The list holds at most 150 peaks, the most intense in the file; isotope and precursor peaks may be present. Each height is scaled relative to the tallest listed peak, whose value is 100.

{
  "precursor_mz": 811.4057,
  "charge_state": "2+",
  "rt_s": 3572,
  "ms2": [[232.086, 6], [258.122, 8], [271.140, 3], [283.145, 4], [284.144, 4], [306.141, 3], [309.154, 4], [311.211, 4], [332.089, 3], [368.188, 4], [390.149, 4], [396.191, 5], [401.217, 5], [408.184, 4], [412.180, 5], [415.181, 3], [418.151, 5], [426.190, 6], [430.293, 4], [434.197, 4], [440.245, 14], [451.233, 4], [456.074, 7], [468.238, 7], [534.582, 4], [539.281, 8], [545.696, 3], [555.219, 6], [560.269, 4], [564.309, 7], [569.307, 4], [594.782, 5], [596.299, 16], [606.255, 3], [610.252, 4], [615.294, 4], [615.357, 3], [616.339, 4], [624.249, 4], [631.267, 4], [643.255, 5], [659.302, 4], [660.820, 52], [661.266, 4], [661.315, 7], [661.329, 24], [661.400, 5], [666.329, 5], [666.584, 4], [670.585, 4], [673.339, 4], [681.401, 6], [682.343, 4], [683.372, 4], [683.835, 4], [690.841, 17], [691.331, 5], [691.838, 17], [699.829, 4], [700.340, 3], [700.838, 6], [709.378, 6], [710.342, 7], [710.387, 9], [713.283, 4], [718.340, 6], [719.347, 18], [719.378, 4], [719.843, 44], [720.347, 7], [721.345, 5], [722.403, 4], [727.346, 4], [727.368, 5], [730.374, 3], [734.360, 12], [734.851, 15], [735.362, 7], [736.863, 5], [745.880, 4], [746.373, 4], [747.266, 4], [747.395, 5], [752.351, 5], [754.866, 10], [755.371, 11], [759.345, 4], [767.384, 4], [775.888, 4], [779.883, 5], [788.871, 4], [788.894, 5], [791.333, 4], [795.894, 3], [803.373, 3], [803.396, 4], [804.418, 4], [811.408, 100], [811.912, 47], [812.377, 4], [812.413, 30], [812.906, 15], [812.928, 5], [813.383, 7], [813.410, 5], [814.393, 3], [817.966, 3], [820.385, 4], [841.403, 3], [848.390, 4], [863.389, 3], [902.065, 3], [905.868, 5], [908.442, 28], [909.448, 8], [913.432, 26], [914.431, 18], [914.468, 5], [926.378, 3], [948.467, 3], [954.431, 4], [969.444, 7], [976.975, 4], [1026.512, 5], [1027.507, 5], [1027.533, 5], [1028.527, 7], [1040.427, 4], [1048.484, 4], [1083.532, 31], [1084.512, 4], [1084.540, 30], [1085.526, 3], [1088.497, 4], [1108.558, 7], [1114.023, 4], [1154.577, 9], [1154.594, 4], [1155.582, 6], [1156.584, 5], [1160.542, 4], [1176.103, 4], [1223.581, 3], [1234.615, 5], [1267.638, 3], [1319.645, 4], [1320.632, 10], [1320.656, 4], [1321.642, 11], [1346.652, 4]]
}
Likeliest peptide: LAGPEAGLGEYLFER
Match probability: 99%
Alternatives: nothing close
Monoisotopic mass: 1620.8148 Da | Error: -11.0 ppm | Matched intensity: 38% | Bond coverage: 10 of 14 | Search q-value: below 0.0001 | Observed mass: 1620.797 Da
Fragment ions:
y3	451.233
y4	564.309
y5	727.368
y7	913.432
y8	1026.512
y9	1083.532
y10	1154.577
y12(2+)	690.841
y13(2+)	719.347
y14(2+)	754.866
b5	468.238
b6	539.281
b7	596.299
b8	709.378
y3-NH3	434.197
y5-NH3	710.342
a5	440.245
precursor(2+)	811.408
y14(2+) iso1	755.371
precursor(2+) iso1	811.912
precursor(2+) iso2	812.413
y7 iso1	914.431
y8 iso1	1027.507
y9 iso1	1084.540
y10 iso1	1155.582
y10 iso2	1156.584

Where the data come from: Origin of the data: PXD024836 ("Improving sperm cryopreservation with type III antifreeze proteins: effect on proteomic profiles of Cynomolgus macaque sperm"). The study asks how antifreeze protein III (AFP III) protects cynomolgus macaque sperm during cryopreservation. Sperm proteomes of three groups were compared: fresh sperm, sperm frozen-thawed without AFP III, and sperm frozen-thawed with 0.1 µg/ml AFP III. Conditions of this sample: organism: Macaca fascicularis; material: sperm. Proteins were subjected to digestion with trypsin. Acquisition instrument: timsTOF Pro.